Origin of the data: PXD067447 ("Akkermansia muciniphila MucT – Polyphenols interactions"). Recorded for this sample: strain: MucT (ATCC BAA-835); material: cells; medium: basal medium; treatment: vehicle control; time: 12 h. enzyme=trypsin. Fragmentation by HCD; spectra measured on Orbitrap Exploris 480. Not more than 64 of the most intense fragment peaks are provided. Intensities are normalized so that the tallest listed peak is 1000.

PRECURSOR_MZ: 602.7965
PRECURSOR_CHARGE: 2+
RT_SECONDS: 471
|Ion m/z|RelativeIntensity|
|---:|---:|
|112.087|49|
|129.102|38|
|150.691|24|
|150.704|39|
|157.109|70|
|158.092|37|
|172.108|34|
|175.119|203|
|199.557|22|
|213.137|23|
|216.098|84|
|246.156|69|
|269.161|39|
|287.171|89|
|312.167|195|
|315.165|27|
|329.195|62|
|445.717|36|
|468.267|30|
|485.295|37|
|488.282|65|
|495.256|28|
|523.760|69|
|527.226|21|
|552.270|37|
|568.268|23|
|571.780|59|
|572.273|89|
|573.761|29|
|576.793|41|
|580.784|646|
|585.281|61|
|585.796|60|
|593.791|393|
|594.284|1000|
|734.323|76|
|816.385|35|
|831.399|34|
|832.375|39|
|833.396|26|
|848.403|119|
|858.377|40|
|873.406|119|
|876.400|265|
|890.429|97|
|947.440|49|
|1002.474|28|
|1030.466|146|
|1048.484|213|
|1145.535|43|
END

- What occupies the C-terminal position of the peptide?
  R, that is, arginine.

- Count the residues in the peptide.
  It contains 13 residues.

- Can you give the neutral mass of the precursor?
  M = (m/z − 1.00728) × 2 = 1203.578 Da.

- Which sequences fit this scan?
  RTGGVGGCSTPGR (0.99)

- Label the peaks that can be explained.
  112.087 = Imm-R-NH3, 157.109 = y1-H2O, 158.092 = y1-NH3, 175.119 = y1, 216.098 = TGG internal, 312.167 = y3-NH3, 315.165 = TGGV internal, 329.195 = y3, 445.717 = y10(2+), 593.791 = precursor-H2O(2+), 594.284 = precursor-NH3(2+), 734.323 = y8, 833.396 = y9, 848.403 = a10, 858.377 = b10-H2O, 876.400 = b10, 890.429 = y10, 947.440 = y11, 1002.474 = a12, 1030.466 = b12, 1048.484 = y12

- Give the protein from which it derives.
  Large ribosomal subunit protein uL3 (rplC, B2UMU0), residues 144 to 156.

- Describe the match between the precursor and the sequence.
  The computed m/z is 602.7962; the error is therefore +0.5 ppm.

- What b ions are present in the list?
  b10 and b12.

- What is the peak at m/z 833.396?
  The ion y9 gives the peak at m/z 833.396; it corresponds to the last 9 residues (VGGCSTPGR), charge 1+.